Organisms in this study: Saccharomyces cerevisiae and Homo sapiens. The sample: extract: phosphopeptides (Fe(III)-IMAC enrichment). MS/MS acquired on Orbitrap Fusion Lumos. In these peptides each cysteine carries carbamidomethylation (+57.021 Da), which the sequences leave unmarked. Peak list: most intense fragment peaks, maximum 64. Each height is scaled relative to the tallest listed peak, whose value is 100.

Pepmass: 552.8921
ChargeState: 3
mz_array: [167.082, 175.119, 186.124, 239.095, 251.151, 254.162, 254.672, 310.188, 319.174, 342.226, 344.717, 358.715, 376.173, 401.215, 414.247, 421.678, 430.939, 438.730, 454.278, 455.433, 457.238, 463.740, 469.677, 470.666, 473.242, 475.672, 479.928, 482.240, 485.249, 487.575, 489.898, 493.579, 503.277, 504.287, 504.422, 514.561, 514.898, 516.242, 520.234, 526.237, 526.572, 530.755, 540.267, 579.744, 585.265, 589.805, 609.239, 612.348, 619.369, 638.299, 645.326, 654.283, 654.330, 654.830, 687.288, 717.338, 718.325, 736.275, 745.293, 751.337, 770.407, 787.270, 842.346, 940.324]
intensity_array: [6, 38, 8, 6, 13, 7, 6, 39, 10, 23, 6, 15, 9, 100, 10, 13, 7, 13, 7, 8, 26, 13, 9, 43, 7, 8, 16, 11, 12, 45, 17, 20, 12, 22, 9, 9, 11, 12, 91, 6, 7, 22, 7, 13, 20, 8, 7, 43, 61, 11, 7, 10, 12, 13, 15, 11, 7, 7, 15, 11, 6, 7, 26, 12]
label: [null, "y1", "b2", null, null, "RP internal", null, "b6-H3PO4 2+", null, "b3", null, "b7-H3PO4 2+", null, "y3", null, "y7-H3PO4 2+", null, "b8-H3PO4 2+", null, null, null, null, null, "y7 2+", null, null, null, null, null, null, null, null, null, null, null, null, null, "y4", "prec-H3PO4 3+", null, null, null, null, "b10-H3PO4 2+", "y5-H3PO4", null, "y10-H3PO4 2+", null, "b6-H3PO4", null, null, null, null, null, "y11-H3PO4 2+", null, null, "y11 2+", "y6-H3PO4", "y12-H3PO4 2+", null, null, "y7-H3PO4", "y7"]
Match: GKRPPT[Phospho]PCS[Phospho]DPER
Reliability: near certain, 99%
Modified residues: phosphorylation on T6 and phosphorylation on S9 | Chemical formula: C61H103N21O27P2S | Calculated monoisotopic mass: 1655.6528 Da | Precursor mass error: +1.0 ppm | Matched intensity: 54% | Bonds covered: 6 of 12 | Measured neutral mass: 1655.654 Da | Order not shown by the fragments: G1-K2, P4-T6, P7-S9, P11-E12